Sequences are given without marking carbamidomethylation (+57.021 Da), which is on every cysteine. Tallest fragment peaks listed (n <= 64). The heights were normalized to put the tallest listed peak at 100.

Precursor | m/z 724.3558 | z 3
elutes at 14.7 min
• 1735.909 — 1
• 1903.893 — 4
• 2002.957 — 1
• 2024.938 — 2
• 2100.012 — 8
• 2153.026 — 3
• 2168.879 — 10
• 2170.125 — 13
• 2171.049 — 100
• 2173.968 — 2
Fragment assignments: no ion series assigned
Ranking: unassigned
Precursor neutral mass: 2170.046 Da

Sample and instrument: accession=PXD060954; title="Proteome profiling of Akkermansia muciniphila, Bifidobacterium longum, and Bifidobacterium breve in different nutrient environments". Organism of origin: Akkermansia muciniphila ATCC BAA-835. The protease here was trypsin. Data acquired on timsTOF Pro.